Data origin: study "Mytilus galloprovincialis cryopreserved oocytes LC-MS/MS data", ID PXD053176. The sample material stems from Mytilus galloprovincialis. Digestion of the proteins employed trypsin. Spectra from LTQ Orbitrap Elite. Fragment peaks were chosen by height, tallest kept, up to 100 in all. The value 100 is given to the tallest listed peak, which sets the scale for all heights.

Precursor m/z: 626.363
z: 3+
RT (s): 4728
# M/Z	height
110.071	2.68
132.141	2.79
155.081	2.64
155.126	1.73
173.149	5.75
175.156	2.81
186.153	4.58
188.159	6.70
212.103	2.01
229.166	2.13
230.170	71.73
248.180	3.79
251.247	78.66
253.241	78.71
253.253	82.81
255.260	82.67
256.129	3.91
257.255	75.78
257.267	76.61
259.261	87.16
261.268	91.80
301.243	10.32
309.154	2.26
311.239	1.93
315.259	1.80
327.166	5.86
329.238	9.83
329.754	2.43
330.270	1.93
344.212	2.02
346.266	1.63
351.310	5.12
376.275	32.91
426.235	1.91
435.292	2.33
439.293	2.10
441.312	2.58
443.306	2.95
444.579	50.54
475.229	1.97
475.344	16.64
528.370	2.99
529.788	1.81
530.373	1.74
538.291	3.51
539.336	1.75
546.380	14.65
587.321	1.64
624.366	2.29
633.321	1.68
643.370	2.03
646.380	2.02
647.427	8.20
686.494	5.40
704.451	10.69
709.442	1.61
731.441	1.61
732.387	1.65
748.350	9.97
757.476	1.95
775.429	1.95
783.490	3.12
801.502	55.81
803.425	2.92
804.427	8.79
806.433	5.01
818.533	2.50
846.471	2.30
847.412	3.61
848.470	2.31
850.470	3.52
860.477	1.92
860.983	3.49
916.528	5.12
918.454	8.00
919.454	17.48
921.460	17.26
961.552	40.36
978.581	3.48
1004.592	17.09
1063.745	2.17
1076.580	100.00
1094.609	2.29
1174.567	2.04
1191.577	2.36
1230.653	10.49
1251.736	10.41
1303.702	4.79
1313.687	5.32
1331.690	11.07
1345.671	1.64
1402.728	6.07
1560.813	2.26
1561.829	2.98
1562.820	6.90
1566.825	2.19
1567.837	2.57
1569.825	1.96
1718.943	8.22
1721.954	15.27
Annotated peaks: tag ion (230.170) | PGT internal (256.129) | a1 (301.243) | PGTA internal (327.166) | b1 (329.238) | y5-NH3²⁺ (344.212) | y1 (376.275) | PGTAV internal (426.235) | y2 (475.344) | y3-H2O (528.370) | b5-H2O²⁺ (529.788) | y3 (546.380) | b6²⁺ (587.321) | K(+229.16)C(+57.02)D internal (633.321) | y4 (647.427) | b2 (686.494) | y5 (704.451) | K(+229.16)C(+57.02)DD internal (748.350) | y6-H2O (783.490) | y6 (801.502) | a3 (818.533) | y7 (916.528) | b4 (961.552) | b5 (1076.580) | y9-NH3 (1174.567) | y9 (1191.577) | b7 (1230.653) | a8 (1303.702) | b8-H2O (1313.687) | b8 (1331.690) | b9 (1402.728)
Candidate peptides:
#1 (+229.16)-VK(+229.16)C(+57.02)DDPGTAVK(+229.16) (0.99)
Mods: a TMT 6/10/11-plex tag on the N-terminus, a TMT 6/10/11-plex tag on K2, carbamidomethylation on C3 and a TMT 6/10/11-plex tag on K11; Elemental formula: C73[13C]12H144N17[15N]3O24S; Calculated monoisotopic mass: 1876.0697 Da; Bond coverage: 9 of 10; Neutral mass: 1876.067 Da; Order taken from the database: C3-D4